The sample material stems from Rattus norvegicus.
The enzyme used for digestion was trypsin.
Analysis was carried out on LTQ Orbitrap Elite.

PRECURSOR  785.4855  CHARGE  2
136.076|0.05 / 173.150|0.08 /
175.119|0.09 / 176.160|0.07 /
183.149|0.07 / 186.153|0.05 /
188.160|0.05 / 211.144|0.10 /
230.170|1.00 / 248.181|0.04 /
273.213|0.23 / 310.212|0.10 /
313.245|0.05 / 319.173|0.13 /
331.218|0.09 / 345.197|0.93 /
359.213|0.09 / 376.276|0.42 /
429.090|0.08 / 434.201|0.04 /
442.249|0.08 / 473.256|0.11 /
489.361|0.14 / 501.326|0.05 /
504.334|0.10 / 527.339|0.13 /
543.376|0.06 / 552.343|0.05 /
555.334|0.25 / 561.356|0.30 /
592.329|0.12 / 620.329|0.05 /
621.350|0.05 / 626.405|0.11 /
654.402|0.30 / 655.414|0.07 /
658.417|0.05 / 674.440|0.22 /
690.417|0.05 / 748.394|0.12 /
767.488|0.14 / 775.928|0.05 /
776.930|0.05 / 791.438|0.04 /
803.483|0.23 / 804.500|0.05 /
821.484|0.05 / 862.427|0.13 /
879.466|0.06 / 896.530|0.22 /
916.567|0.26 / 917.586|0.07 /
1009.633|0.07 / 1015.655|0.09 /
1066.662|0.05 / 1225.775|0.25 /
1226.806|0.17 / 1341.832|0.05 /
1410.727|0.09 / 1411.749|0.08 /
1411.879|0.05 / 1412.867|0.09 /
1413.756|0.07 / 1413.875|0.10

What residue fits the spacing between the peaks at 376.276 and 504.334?
Gap of 128.058 observed, consistent with residue mass 128.059 for glutamine (Q).

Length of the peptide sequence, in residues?
Length: 10 residues.

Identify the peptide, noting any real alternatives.
* (+229.16)-DPLVIELGQK(+229.16) (prob. 99%)

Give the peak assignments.
376.276 y1 +K(+229.16) | 504.334 y2 +Q | 561.356 y3 +G | 674.440 y4 +L | 803.483 y5 +E | 916.567 y6 +I | 1225.775 y9 +PLV | 345.197 b1 +(+229.16)-D | 442.249 b2 +P | 555.334 b3 +L | 654.402 b4 +V | 767.488 b5 +I | 896.530 b6 +E | 527.339 a3 | 626.405 a4 | 183.149 int. PL-CO | 211.144 int. PL | 310.212 int. PLV | 552.343 int. PLVIE | 230.170 cleaved tag

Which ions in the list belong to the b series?
b1, b2, b3, b4, b5 and b6.

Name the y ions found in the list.
y1, y2, y3, y4, y5, y6 and y9.

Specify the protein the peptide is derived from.
peptidylprolyl isomerase (Fkbp11, A6KCA2), residues 81 to 90.

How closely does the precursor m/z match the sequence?
We calculate m/z 785.4844, so the error is +1.3 ppm.